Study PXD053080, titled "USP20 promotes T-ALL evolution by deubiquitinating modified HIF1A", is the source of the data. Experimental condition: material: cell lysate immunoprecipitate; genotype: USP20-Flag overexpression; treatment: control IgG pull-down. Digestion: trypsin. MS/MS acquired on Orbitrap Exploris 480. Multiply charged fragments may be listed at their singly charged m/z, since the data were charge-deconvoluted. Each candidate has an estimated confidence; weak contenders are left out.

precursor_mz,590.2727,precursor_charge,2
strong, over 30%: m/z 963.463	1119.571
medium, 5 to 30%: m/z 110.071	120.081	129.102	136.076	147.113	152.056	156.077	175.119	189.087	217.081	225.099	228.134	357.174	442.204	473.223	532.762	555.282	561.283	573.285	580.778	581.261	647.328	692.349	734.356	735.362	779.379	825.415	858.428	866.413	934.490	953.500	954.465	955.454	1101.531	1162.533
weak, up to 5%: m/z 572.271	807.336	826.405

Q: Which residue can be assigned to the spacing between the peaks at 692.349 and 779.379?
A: The gap is 87.030, which matches serine (S), residue mass 87.032.

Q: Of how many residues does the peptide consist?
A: It contains 12 residues.

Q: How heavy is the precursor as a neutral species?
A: 1178.531 Da; that is (m/z − 1.00728) times 2.

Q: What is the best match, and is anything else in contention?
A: DTPSSHITGAGH
Match confidence: secure

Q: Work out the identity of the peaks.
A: y1 at 156.08, y5 at 442.20, y6 at 555.28, y7 at 692.35, y8 at 779.38, y9 at 866.41, y10 at 963.46, y11++ at 532.76, b2 at 217.08, a2 at 189.09, parent-H2O++ at 581.26, int(SH) at 225.10, immonium H at 110.07

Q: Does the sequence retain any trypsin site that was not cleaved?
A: No missed cleavages.

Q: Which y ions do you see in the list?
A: y1, y5, y6, y7, y8, y9, y10 and y11.

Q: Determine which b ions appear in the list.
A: b2.